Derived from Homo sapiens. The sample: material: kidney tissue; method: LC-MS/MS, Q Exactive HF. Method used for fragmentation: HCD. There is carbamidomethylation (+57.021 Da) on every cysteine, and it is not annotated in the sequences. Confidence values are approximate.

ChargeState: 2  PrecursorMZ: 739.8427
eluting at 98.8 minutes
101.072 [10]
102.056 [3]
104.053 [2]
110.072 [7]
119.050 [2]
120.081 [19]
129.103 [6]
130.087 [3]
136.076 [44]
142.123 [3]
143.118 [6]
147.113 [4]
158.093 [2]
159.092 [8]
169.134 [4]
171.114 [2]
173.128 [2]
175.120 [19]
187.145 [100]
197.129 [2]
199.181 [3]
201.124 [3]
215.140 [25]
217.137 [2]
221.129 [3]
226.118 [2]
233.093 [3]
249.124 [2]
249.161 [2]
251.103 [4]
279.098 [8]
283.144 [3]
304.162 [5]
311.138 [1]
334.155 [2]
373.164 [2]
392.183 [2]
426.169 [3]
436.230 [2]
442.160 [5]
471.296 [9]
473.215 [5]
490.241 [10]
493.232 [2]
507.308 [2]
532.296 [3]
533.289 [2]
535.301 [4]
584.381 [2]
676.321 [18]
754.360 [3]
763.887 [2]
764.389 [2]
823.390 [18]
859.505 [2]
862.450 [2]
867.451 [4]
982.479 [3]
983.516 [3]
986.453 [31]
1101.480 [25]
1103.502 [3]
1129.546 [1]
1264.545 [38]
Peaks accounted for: y1 (175.120); y2 (304.162); y3 (490.241); y4 (676.321); y5 (823.390); y6 (986.453); y7 (1101.480); y8 (1264.545); b2 (215.140); b4 (493.232); y1-NH3 (158.093); y3-NH3 (473.215); b2-H2O (197.129); a2 (187.145); YD-CO internal (251.103); YD internal (279.098); YF-CO internal (283.144); YF internal (311.138); FW internal (334.155); WW internal (373.164); LYD internal (392.183); DYF internal (426.169); YDY internal (442.160); E immonium (102.056); F immonium (120.081); Y immonium (136.076); W immonium (159.092)
Peptide candidates:
1. TLYDYFWWER, very high
Precursor mass error: +2.8 ppm
Share of listed intensity explained: 77%
Backbone bonds with an ion: 8 of 9
Protein: Ceramide synthase 2 (CERS2, Q96G23)
Position in protein: 4-13
Taxon: Homo sapiens
Measured neutral mass: 1477.671 Da